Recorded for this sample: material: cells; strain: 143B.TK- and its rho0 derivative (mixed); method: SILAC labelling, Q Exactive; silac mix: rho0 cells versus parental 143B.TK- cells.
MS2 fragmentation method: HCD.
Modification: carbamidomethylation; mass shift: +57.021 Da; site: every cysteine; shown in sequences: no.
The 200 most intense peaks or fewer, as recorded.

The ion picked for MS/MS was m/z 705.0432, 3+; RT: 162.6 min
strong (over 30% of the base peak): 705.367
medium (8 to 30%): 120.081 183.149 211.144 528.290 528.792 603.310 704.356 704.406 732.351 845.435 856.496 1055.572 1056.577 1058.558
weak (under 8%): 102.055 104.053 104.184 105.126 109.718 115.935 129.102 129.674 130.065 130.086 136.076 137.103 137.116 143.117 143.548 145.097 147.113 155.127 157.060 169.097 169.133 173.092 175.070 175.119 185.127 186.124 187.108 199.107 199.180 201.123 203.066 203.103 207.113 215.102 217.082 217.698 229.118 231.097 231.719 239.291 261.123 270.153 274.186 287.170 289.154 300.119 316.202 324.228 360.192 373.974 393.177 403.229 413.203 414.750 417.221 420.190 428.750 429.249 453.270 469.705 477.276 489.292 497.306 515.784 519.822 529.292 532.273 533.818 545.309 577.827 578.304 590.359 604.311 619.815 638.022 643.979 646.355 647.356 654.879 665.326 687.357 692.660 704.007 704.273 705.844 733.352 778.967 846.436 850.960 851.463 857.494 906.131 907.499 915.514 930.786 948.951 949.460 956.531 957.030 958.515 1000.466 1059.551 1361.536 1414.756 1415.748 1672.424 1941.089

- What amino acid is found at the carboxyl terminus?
  Arginine (R).

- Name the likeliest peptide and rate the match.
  {"SDPITGKPYVPLLEAEEVR": "confident"}

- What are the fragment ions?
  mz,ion
175.119,y1
274.186,y2
403.229,y3
532.273,y4
603.310,y5
732.351,y6
845.435,y7
958.515,y8
1055.572,y9
528.290,y9²⁺
577.827,y10²⁺
1414.756,y12
850.960,y15²⁺
907.499,y16²⁺
203.066,b2
300.119,b3
413.203,b4
1058.558,b10
578.304,b11²⁺
175.070,a2
183.149,int(PI-CO)
186.124,int(GK)
201.123,int(EV-CO)
211.144,int(PI)
229.118,int(EV)
261.123,int(PY)
287.170,int(TGK)
324.228,int(PLL)
360.192,int(PYV)
453.270,int(PLLE)
497.306,int(PITGK)
102.055,immonium E
136.076,immonium Y
528.792,y9²⁺ M+1
529.292,y9²⁺ M+2
604.311,y5 M+1
733.352,y6 M+1
846.436,y7 M+1
851.463,y15²⁺ M+1
1056.577,y9 M+1
1415.748,y12 M+1